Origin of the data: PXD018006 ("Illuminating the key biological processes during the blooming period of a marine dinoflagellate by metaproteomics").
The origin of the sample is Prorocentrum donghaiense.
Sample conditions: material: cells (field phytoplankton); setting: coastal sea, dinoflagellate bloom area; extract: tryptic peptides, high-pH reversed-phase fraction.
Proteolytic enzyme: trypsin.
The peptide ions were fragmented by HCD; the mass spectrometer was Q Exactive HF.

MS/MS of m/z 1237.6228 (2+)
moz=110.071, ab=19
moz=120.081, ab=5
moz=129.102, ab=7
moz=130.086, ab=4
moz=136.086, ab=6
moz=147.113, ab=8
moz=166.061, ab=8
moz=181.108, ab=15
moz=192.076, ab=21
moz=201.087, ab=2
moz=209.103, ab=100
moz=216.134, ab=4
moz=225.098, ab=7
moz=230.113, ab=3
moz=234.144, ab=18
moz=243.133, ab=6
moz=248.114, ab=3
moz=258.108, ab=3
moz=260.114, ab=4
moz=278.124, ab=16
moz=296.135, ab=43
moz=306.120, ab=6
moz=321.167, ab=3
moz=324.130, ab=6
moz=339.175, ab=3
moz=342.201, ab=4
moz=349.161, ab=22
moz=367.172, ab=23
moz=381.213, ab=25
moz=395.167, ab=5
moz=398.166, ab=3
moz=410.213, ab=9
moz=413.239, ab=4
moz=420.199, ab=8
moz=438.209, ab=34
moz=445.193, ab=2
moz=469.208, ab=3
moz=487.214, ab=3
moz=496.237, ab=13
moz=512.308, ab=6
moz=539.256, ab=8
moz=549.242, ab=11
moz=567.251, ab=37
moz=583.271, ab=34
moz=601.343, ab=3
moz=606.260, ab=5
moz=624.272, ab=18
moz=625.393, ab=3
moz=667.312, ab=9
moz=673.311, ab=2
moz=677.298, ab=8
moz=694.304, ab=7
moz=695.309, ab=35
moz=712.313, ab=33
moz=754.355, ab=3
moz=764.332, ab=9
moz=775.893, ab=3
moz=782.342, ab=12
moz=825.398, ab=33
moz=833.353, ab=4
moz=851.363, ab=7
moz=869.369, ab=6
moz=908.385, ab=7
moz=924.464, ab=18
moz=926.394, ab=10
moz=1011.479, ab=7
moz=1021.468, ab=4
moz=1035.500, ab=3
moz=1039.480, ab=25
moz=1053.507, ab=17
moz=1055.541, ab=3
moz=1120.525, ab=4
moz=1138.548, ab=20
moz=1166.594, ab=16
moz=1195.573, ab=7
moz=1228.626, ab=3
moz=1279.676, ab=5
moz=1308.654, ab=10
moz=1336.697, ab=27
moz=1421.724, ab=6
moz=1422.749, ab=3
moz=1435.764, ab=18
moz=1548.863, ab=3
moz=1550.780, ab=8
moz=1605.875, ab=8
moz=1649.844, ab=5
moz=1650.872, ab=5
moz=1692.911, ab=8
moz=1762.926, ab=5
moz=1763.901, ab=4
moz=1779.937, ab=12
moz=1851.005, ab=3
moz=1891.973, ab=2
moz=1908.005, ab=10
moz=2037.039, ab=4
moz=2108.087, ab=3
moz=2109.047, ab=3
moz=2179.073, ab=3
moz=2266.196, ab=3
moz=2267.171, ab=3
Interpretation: AHSAADGASSGIIGLLEVIESDFSK
Confidence: probable
Runners-up: AHSAADAGSSGIIGLLEVIESDFSK (unlikely)
Mods: none | Calculated monoisotopic mass: 2473.2336 Da | Error: -1.1 ppm | Backbone bonds with an ion: 16 of 24 | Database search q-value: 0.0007 | Measured neutral mass: 2473.231 Da | Residues the ladder does not order: A1-H2, D6-I13
Fragment matches, taking the likeliest candidate: 110.071 is imm. H | 120.081 is imm. F | 129.102 is y1-18 | 130.086 is y1-17 | 147.113 is y1 | 181.108 is a2 | 209.103 is b2 | 216.134 is y2-18 | 225.098 is int HS | 230.113 is int SAA | 234.144 is y2 | 243.133 is int LE | 258.108 is int AAD | 278.124 is b3-18 | 296.135 is b3 | 339.175 is a4 | 342.201 is int LEV | 349.161 is b4-18 | 367.172 is b4 | 381.213 is y3 | 410.213 is a5 | 413.239 is int GLLE | 420.199 is b5-18 | 438.209 is b5 | 445.193 is int IESD | 496.237 is y4 | 583.271 is y5 | 694.304 is y6-18 | 712.313 is y6 | 775.893 is b17^2 | 825.398 is y7 | 924.464 is y8 | 1035.500 is y9-18 | 1053.507 is y9 | 1138.548 is b13 | 1166.594 is y10 | 1195.573 is b14 | 1228.626 is precursor-18^2 | 1279.676 is y11 | 1308.654 is b15 | 1336.697 is y12 | 1421.724 is b16 | 1550.780 is b17 | 1649.844 is b18 | 1762.926 is b19 | 1891.973 is b20 | 2037.039 is y20 | 2108.087 is y21